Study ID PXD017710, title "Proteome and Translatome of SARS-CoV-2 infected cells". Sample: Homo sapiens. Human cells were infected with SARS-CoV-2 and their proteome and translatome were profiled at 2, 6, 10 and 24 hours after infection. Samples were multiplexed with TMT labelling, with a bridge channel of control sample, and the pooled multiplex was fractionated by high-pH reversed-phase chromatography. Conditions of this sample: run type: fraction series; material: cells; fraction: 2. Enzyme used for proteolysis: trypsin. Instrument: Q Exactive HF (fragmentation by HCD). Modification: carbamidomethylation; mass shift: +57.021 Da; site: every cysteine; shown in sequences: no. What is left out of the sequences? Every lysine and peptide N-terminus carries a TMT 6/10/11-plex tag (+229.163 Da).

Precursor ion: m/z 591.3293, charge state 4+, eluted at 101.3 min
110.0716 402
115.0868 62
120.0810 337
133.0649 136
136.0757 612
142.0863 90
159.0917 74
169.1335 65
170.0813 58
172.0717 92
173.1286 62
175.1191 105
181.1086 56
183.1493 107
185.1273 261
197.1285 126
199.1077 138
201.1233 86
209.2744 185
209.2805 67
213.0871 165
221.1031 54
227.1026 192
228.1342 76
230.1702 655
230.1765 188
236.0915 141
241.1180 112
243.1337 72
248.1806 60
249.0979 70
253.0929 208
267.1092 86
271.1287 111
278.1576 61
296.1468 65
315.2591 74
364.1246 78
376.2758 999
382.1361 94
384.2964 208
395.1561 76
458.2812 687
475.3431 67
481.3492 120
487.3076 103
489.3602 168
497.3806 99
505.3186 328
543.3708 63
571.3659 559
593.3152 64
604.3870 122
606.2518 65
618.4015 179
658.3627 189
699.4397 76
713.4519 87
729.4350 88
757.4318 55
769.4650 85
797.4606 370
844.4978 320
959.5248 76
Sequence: IDLPEVQIEHDPELEK (prob. 99%)
Mods: only the fixed ones; Elemental formula: C100[13C]8H174N22[15N]2O34; Theoretical neutral mass: 2361.2833 Da; Share of listed intensity explained: 47%; Bonds covered: 8 of 15; Source protein: Zinc finger protein 638 (ZNF638, Q14966); Position in protein: 1083-1098; Taxon: Homo sapiens
Matched peaks:
110.0716 402 imm H
115.0868 62 unknown
120.0810 337 unknown
133.0649 136 unknown
136.0757 612 unknown
142.0863 90 unknown
159.0917 74 unknown
169.1335 65 unknown
170.0813 58 unknown
172.0717 92 unknown
173.1286 62 unknown
175.1191 105 unknown
181.1086 56 unknown
183.1493 107 unknown
185.1273 261 unknown
197.1285 126 unknown
199.1077 138 unknown
201.1233 86 unknown
209.2744 185 unknown
209.2805 67 unknown
213.0871 165 unknown
221.1031 54 unknown
227.1026 192 unknown
228.1342 76 unknown
230.1702 655 intact tag
230.1765 188 unknown
236.0915 141 unknown
241.1180 112 unknown
243.1337 72 unknown
248.1806 60 unknown
249.0979 70 unknown
253.0929 208 unknown
267.1092 86 unknown
271.1287 111 unknown
278.1576 61 unknown
296.1468 65 unknown
315.2591 74 a1
364.1246 78 int. EHD-H2O
376.2758 999 y1
382.1361 94 int. EHD
384.2964 208 unknown
395.1561 76 unknown
458.2812 687 b2
475.3431 67 unknown
481.3492 120 unknown
487.3076 103 y2-H2O
489.3602 168 unknown
497.3806 99 unknown
505.3186 328 y2
543.3708 63 a3
571.3659 559 b3
593.3152 64 unknown
604.3870 122 unknown
606.2518 65 unknown
618.4015 179 y3
658.3627 189 unknown
699.4397 76 unknown
713.4519 87 unknown
729.4350 88 y4-H2O
757.4318 55 unknown
769.4650 85 a5
797.4606 370 b5
844.4978 320 y5
959.5248 76 y6